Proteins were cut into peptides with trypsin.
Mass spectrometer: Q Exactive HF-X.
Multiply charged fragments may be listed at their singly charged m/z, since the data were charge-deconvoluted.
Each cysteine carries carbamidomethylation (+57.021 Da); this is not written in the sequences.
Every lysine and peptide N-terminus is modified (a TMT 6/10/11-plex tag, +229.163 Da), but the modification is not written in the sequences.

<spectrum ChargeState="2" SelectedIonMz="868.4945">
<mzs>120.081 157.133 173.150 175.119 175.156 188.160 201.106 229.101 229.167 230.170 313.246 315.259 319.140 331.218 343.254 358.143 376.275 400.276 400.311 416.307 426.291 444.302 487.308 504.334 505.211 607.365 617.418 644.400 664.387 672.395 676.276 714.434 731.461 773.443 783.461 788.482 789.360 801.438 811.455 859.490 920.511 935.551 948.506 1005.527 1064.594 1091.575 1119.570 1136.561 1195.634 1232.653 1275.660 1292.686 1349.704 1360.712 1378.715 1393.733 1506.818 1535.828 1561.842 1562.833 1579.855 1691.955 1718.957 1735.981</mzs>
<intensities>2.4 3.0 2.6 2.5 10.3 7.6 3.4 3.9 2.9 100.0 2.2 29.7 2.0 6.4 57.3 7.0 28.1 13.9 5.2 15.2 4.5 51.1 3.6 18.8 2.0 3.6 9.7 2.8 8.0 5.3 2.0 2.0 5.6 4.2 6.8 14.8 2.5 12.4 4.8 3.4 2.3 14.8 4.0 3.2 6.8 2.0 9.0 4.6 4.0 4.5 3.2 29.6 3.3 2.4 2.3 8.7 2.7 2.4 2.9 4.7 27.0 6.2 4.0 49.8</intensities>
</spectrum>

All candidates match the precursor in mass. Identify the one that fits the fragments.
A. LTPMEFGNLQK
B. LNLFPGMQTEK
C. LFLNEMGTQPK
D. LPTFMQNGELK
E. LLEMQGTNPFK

Which one? A, LTPMEFGNLQK. Matched fragment ions of the b and y series: 19 for A, 4 for B, 4 for C, 5 for D and 4 for E.

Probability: 0.99
Interpreted peaks: y1 +K (376.275) | y2 +Q (504.334) | y3 +L (617.418) | y4 +N (731.461) | y5 +G (788.482) | y6 +F (935.551) | y7 +E (1064.594) | y8 +M (1195.634) | y9 +P (1292.686) | y10 +T (1393.733) | b1 +L (343.254) | b2 +T (444.302) | b4 +PM (672.395) | b5 +E (801.438) | b6 +F (948.506) | b7 +G (1005.527) | b8 +N (1119.570) | b9 +L (1232.653) | b10 +Q (1360.712) | y2-NH3 (487.308) | y4-NH3 (714.434) | y9-NH3 (1275.660) | b2-H2O (426.291) | a1 (315.259) | a2 (416.307) | a4 (644.400) | a5 (773.443) | a6 (920.511) | a8 (1091.575) | prec-H2O^2 (859.490) | prec (1735.981) | int(PM-CO) (201.106) | int(PM) (229.101) | int(FGN) (319.140) | int(PME) (358.143) | int(PMEF) (505.211) | int(PMEFGN) (676.276) | imm. F (120.081) | intact tag (230.170)